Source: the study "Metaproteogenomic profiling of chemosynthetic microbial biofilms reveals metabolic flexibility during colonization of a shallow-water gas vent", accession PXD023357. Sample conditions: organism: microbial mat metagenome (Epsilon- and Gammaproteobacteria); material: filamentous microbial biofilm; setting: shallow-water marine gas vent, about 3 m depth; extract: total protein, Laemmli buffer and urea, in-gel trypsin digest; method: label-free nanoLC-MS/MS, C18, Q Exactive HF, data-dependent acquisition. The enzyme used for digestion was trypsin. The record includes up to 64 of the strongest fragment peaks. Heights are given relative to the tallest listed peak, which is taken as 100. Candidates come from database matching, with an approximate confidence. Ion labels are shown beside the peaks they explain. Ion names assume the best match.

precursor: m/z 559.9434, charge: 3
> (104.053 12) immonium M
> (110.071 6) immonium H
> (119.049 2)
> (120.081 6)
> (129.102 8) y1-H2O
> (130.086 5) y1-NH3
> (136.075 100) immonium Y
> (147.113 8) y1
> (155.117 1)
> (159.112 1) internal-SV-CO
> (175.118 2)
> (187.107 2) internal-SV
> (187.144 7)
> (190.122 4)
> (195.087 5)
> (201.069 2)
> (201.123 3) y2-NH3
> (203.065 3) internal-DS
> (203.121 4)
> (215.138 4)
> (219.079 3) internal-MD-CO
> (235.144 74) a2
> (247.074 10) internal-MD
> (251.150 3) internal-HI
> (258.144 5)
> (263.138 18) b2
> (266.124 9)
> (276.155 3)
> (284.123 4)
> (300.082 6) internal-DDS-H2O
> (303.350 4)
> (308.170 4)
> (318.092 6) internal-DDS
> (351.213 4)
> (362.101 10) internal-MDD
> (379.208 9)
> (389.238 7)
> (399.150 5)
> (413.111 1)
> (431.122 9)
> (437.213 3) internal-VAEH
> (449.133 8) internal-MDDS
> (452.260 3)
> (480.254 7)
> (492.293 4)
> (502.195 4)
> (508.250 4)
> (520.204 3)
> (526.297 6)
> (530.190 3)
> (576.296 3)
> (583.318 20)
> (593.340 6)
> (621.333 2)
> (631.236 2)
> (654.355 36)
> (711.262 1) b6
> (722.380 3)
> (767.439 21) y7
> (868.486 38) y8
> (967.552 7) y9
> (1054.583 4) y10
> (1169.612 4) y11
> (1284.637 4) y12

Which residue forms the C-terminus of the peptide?
Lysine [K].

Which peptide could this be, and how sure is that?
{"YVMDDSVTVAEHIAK": "99%"}

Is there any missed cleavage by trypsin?
No, none.

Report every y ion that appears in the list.
y1, y7, y8, y9, y10, y11 and y12.